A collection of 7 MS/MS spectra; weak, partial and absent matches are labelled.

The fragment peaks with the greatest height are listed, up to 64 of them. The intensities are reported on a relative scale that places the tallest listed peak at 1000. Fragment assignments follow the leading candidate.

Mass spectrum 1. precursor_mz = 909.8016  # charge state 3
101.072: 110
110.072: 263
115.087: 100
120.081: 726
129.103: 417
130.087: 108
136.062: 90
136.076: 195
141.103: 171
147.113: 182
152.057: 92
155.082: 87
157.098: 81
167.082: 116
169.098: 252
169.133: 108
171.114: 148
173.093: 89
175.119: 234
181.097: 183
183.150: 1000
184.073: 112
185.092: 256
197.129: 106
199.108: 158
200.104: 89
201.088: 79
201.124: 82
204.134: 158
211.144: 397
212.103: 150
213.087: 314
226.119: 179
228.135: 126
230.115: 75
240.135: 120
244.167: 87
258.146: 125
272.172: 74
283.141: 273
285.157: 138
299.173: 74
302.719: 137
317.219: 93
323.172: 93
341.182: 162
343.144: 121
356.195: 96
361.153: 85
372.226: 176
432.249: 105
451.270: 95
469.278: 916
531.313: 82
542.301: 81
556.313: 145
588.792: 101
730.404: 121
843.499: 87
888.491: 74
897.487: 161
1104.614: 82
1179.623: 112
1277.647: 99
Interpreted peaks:
Q immonium 101.072
y1-18 129.103
y1-17 130.087
y1 147.113
a2 183.150
b2 211.144
y2-17 258.146
internal-PAN 283.141
internal-PPQ 323.172
internal-NPM 343.144
y3 372.226
y4-18 451.270
y4 469.278
y5 556.313
y8 897.487
y11 1179.623
Proposed peptide: PLPDPTS[Phospho]PSRPLPIPANPMLSPPQK
P(correct): 0.55
Runners-up: PLPDPTSPS[Phospho]RPLPIPANPMLSPPQK - 0.20; PLPDPT[Phospho]SPSRPLPIPANPMLSPPQK - 0.15
From protein: Calponin-homology (CH) domain-containing protein (NCU00277, Q7RZT7)

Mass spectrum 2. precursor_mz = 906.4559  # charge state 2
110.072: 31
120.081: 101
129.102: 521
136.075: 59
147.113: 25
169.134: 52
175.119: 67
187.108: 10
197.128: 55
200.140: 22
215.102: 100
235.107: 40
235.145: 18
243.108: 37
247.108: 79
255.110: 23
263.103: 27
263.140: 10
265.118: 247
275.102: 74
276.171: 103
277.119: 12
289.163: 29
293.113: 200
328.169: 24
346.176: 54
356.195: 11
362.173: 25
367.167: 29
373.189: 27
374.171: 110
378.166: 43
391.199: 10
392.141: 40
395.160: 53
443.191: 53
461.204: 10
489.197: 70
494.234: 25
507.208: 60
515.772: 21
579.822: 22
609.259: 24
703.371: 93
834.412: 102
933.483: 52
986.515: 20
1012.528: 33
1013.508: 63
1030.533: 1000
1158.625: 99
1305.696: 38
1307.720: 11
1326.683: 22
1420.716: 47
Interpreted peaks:
F immonium 120.081
Y immonium 136.075
internal-PV-28 169.134
y1 175.119
internal-VD-28 187.108
internal-PV 197.128
internal-VD 215.102
internal-DF-28 235.107
internal-YV-28 235.145
internal-DF 263.103
internal-YV 263.140
a2 265.118
b2-18 275.102
internal-FK 276.171
y2 289.163
b2 293.113
internal-PVM 328.169
internal-VDF 362.173
b3-18 374.171
internal-YVD 378.166
internal-DFK 391.199
b4-18 489.197
b4 507.208
y9^2+ 515.772
y10^2+ 579.822
y6 703.371
y7 834.412
y8 933.483
y9-18 1012.528
y9-17 1013.508
y9 1030.533
y10 1158.625
y11 1305.696
y12 1420.716
Proposed peptide: EYVDFKPVMGTE[Methyl]LNR
P(correct): 0.85
Calculated mass: 1810.8924 Da; Error: +2.7 ppm; From protein: 4-amino-5-hydroxymethyl-2-methylpyrimidine phosphate synthase (nmt-1, A7UXC1); Order not shown by the fragments: E1-Y2, G10-L13

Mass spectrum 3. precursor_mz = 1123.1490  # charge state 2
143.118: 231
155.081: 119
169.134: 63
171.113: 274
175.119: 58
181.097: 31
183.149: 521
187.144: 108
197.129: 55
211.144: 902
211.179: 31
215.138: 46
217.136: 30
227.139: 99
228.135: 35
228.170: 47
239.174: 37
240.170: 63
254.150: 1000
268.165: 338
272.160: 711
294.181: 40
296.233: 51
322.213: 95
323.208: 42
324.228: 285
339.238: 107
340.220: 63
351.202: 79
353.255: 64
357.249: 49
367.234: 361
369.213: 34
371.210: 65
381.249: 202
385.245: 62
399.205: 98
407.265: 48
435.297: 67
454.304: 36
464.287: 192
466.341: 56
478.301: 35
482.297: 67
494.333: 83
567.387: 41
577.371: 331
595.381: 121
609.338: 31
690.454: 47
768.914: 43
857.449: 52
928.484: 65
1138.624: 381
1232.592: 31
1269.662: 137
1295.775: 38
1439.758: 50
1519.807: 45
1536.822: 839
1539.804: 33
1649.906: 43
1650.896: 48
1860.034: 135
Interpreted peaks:
a2 143.118
internal-PG 155.081
b2 171.113
y1 175.119
internal-IP-28 183.149
internal-IT-28 187.144
internal-IT-18 197.129
internal-IP 211.144
internal-IT 215.138
b3-18 254.150
internal-IPG 268.165
b3 272.160
internal-IPI 324.228
a4 357.249
b4-18 367.234
internal-IIPG 381.249
b4 385.245
internal-PGIM 399.205
a5 454.304
b5-18 464.287
internal-PIIPG 478.301
b5 482.297
a6 567.387
b6-18 577.371
b6 595.381
internal-PGIMPI 609.338
b7-18 690.454
y14^2+ 768.914
y7 857.449
y8 928.484
y10 1138.624
y11 1269.662
y13 1439.758
y14-17 1519.807
y14 1536.822
y15 1649.906
y15 13C 1650.896
y17 1860.034
Proposed peptide: GITIPIIPGIMPIATYASFIR picked at isotope +1
P(correct): 0.99
Calculated mass: 2243.2752 Da; From protein: Methylenetetrahydrofolate reductase 1 (NCU07690, Q7S830); Order not shown by the fragments: G1-I2, G9-I10, P12-I13, T15-I20

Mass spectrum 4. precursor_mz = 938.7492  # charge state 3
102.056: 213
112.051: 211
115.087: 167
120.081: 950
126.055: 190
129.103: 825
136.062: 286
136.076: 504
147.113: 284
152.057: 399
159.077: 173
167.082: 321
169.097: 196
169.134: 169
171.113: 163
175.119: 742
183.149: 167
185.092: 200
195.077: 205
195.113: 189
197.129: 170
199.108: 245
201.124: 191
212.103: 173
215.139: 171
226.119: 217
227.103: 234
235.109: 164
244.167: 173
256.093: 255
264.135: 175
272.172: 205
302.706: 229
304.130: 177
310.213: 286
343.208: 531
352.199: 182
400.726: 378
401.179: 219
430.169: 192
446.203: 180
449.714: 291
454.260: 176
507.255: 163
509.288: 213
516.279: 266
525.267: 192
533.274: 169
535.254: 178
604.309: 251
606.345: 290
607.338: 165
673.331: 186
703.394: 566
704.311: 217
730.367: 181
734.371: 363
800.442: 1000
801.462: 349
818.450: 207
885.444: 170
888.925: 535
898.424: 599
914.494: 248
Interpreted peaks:
F immonium 120.081
y1 175.119
b3-18 256.093
y5^2+ 304.130
y3 343.208
y7-98^2+ 352.199
y8-98^2+ 400.726
y7^2+ 401.179
y8^2+ 449.714
y5-98 509.288
y6-98 606.345
y7-98 703.394
y6 704.311
y8-98 800.442
y8 898.424
y9-98 914.494
Proposed peptide: DSASSFTAPSPPTAAS[Phospho]FVNPPPPS[Phospho]PAR picked at isotope +1
P(correct): 0.20
Runners-up: DSASSFTAPS[Phospho]PPTAASFVNPPPPS[Phospho]PAR picked at isotope +1 - 0.20; DSAS[Phospho]SFTAPSPPTAASFVNPPPPS[Phospho]PAR picked at isotope +1 - 0.15; DSASS[Phospho]FTAPSPPTAASFVNPPPPS[Phospho]PAR picked at isotope +1 - 0.10

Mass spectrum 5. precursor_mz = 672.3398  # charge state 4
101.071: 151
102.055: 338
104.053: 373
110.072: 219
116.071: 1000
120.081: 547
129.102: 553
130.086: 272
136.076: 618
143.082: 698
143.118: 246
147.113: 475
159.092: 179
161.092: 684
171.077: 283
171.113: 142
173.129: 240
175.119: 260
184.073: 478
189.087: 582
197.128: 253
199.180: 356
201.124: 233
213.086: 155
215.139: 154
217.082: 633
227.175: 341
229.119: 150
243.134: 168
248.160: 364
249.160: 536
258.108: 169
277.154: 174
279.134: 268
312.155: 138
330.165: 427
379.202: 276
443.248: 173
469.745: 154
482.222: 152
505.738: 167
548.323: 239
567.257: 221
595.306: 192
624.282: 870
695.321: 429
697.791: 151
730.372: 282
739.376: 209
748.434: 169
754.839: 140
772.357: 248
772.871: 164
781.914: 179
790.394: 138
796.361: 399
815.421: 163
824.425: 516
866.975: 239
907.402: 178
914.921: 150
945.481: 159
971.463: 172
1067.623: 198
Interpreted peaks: none made
Proposed peptide: not identified

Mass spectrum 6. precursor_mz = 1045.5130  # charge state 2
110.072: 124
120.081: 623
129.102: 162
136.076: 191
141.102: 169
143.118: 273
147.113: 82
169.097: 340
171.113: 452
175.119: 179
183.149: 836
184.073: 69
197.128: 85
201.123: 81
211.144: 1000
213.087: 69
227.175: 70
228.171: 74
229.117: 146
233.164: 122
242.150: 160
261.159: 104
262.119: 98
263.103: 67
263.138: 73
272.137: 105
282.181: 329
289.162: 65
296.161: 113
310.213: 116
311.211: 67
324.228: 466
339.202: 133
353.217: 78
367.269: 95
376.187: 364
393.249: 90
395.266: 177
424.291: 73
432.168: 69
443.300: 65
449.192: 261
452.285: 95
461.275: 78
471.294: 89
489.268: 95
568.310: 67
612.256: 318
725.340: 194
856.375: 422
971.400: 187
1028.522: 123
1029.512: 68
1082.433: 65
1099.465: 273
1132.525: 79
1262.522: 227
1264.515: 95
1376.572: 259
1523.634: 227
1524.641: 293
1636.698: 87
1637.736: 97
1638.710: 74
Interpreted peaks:
F immonium 120.081
Y immonium 136.076
internal-AP-28 141.102
a2 143.118
internal-AP 169.097
b2 171.113
y1 175.119
internal-PL-28 183.149
internal-PL 211.144
internal-LL 227.175
internal-LF-28 233.164
b3 242.150
internal-LF 261.159
internal-FN 262.119
y2-17 272.137
internal-APL 282.181
y2 289.162
internal-PLL 324.228
b4 339.202
internal-APLL 395.266
a5 424.291
y3-17 432.168
y3 449.192
b5 452.285
internal-PLLF 471.294
y4 612.256
y5 725.340
y6 856.375
y7 971.400
y8-17 1082.433
y8 1099.465
y9 1262.522
y10 1376.572
y11 1523.634
y11 13C 1524.641
Proposed peptide: AVAPLLFNYQDMLYC[Carbamidomethyl]NR picked at isotope +2
P(correct): 0.99
Calculated mass: 2086.9969 Da; From protein: U3 small nucleolar RNA-associated protein 25 (utp25, Q9P749); Order not shown by the fragments: A1-V2

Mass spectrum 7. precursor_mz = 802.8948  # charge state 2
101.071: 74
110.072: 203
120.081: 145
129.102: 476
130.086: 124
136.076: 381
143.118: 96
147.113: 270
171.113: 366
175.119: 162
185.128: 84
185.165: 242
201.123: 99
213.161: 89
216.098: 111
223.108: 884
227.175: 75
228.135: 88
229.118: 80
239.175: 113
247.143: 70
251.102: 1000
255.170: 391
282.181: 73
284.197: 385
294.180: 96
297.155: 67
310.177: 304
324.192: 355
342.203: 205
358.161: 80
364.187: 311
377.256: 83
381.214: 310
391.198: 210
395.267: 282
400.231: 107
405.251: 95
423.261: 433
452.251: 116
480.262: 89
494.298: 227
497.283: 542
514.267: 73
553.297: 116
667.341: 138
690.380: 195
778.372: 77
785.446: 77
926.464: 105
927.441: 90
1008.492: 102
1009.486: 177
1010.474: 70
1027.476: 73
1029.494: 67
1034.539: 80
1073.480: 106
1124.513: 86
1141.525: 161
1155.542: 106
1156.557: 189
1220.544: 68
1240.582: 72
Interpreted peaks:
Q immonium 101.071
F immonium 120.081
y1-18 129.102
y1-17 130.086
Y immonium 136.076
y1 147.113
a2 223.108
b2 251.102
y2 294.180
b3 364.187
y4 452.251
y5 553.297
y6 667.341
y7-17 778.372
y9-18 1009.486
y9-17 1010.474
y9 1027.476
y10-17 1124.513
y10 1141.525
y11 1240.582
Proposed peptide: SYIVNTMQNTGTFK picked at isotope +1
P(correct): 0.99
Calculated mass: 1602.7712 Da; From protein: Regulator of nonsense transcripts 1 homolog (2E4.130, Q9HEH1); Order not shown by the fragments: S1-Y2, T6-Q8, G11-T12

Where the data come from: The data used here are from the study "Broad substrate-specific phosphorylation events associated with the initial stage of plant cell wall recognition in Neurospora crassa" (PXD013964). organism=Neurospora crassa. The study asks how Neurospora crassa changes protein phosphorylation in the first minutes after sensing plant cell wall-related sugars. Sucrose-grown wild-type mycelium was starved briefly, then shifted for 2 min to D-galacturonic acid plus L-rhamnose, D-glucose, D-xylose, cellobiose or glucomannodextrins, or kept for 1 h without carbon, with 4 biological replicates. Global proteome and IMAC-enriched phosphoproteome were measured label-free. The proteins underwent trypsin digestion. These spectra were measured on Q Exactive.